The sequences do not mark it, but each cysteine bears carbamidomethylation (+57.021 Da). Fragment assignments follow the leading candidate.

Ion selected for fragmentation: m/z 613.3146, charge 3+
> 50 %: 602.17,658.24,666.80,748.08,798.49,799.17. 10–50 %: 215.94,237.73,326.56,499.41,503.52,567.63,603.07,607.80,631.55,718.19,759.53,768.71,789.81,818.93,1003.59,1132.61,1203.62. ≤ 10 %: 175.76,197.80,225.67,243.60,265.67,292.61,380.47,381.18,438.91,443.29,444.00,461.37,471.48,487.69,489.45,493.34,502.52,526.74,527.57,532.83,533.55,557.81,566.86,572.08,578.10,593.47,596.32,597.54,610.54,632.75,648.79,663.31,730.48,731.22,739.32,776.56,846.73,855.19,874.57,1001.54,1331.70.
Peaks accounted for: {"503.52": "y4", "631.55": "y5 +K", "759.53": "y6 +K", "380.47": "y6^2", "874.57": "y7 +D", "1003.59": "y8 +E", "502.52": "y8^2", "1132.61": "y9 +E", "566.86": "y9^2", "1203.62": "y10 +A", "602.17": "y10^2", "1331.70": "y11 +Q", "666.80": "y11^2", "748.08": "y12^2 +Y", "499.41": "y12^3", "798.49": "y13^2 +T", "855.19": "y14^2 +L", "557.81": "y9-H2O^2", "593.47": "y10-H2O^2", "632.75": "y5 M+1"}
Possible peptides:
1) ELTYQAEEDKKNLTR: 99%
Calculated monoisotopic mass: 1836.9218 Da; Error: +0.1 ppm; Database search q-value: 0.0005; Source protein: Myosin-15 isoform X1 (MYH15, A0ABM5FX89)

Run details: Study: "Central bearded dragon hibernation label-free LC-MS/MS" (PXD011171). The sample was obtained from Pogona vitticeps. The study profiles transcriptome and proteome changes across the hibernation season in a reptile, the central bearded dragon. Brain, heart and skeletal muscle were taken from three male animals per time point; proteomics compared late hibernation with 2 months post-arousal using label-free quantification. Proteolytic enzyme: trypsin. The peptides were measured on Orbitrap Fusion Lumos. Fragment m/z values are accurate only to about 0.5.